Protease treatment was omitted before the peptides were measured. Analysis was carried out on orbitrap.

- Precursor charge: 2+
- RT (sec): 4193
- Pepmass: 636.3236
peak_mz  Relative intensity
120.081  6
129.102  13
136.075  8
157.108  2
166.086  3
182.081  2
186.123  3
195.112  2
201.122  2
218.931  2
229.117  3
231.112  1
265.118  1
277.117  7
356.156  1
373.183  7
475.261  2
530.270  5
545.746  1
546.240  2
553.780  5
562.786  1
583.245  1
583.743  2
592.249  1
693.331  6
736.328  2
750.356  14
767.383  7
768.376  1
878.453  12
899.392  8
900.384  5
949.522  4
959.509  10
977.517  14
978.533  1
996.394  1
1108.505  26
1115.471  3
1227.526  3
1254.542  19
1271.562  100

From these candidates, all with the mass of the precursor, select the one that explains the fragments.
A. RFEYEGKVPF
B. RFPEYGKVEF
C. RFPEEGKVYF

The answer is B. Count of matched b and y ions: 2 for A, 7 for B and 3 for C.

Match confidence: almost certain, 99%
Annotation: y1 = 166.09 | b4 = 530.27 | b5 = 693.33 | b6 = 750.36 | b7 = 878.45 | b8 = 977.52 | b9(2+) = 553.78 | y2-H2O = 277.12 | b8-H2O = 959.51 | a8 = 949.52 | immonium F = 120.08 | immonium Y = 136.08